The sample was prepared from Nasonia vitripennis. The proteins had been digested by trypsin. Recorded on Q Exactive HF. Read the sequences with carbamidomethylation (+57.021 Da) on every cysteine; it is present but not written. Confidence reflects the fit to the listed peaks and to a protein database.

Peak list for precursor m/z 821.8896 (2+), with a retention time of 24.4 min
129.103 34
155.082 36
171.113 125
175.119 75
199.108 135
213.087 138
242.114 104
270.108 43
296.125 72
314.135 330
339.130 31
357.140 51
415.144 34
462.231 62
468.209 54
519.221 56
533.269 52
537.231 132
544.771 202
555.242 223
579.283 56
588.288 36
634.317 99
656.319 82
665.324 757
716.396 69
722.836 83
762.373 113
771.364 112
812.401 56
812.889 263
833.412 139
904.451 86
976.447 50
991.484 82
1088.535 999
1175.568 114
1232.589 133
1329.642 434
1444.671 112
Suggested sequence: TPDPGSPSAAQTASAER 99%
Modifications: none
Elemental formula: C66H107N21O28
Calculated mass: 1641.7594 Da
Precursor mass error: +3.2 ppm
Intensity explained: 94%
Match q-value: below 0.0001
Neutral mass: 1641.765 Da
Stretches of unproven order: S14-E16
Annotation:
129.103 34 none
155.082 36 int PG
171.113 125 a2
175.119 75 y1
199.108 135 b2
213.087 138 int PD
242.114 104 int PGS
270.108 43 int DPG
296.125 72 b3-H2O
314.135 330 b3
339.130 31 none
357.140 51 int DPGS
415.144 34 none
462.231 62 y4
468.209 54 b5
519.221 56 none
533.269 52 y5
537.231 132 b6-H2O
544.771 202 y11(2+)
555.242 223 b6
579.283 56 y12-H2O(2+)
588.288 36 y12(2+)
634.317 99 y6
656.319 82 y14-H2O(2+)
665.324 757 y14(2+)
716.396 69 none
722.836 83 y15(2+)
762.373 113 y7
771.364 112 y16(2+)
812.401 56 none
812.889 263 precursor-H2O(2+)
833.412 139 y8
904.451 86 y9
976.447 50 none
991.484 82 y10
1088.535 999 y11
1175.568 114 y12
1232.589 133 y13
1329.642 434 y14
1444.671 112 y15